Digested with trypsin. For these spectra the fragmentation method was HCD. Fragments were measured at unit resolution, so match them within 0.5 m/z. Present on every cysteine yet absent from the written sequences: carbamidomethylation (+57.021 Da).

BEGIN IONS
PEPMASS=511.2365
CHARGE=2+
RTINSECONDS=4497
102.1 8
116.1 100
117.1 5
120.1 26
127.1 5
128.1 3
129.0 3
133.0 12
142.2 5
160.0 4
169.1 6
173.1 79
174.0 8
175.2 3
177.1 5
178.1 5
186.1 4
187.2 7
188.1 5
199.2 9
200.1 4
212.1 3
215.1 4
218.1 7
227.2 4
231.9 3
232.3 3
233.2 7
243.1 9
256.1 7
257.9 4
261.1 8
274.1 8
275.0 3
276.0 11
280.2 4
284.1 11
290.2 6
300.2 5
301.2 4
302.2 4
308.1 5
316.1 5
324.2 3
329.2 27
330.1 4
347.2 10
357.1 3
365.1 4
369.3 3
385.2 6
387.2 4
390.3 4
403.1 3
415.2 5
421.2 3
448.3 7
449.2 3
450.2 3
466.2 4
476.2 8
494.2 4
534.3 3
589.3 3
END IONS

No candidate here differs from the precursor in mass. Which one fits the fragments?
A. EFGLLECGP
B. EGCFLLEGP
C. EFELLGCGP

EGCFLLEGP (B).

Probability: 99%
Peak assignments:
- a1, 102.1
- y1, 116.1
- F immonium, 120.1
- b2-H2O, 169.1
- y2, 173.1
- b2, 187.2
- y3-H2O, 284.1
- y3, 302.2
- b3-H2O, 329.2
- b3, 347.2
- y4, 415.2
- b4-H2O, 476.2
- b4, 494.2
- b5-H2O, 589.3